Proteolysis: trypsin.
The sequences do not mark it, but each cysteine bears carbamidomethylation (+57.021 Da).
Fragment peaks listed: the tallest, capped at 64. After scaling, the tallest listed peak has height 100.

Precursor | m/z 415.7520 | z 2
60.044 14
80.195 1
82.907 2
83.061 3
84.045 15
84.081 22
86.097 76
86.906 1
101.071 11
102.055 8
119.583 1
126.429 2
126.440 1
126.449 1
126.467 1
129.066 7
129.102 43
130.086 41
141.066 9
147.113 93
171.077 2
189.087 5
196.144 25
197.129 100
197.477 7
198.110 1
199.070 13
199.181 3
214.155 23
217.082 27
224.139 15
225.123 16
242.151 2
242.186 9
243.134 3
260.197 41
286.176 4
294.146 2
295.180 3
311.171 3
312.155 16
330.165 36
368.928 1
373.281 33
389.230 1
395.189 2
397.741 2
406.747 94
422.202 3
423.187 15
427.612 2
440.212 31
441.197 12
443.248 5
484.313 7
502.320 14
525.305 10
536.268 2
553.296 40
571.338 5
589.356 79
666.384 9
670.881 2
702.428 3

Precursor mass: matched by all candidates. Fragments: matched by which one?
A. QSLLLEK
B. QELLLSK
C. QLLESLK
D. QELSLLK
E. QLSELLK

It is E, QLSELLK.

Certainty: very high
Peak labels: imm(S) (60.044); imm(E-18) (84.045); imm(K-17) (84.081); imm(L/I) (86.097); a(1) (101.071); imm(E) (102.055); y(1)-18 (129.102); y(1)-17 (130.086); y(1) (147.113); internal-SE-28 (189.087); internal-SE-18 (199.070); a(2) (214.155); internal-SE (217.082); b(2)-18 (224.139); b(2)-17 (225.123); b(2) (242.151); y(2)-18 (242.186); internal-EL (243.134); y(2) (260.197); y(5)-18^2+ (286.176); y(5)^2+ (295.180); b(3)-18 (311.171); b(3)-17 (312.155); internal-LSE (330.165); y(3) (373.281); precursor-18^2+ (406.747); b(4)-18 (440.212); b(4)-17 (441.197); internal-LSEL (443.248); y(4)-18 (484.313); y(4) (502.320); b(5)-18 (553.296); y(5)-18 (571.338); y(5) (589.356); b(6)-18 (666.384); y(6) (702.428)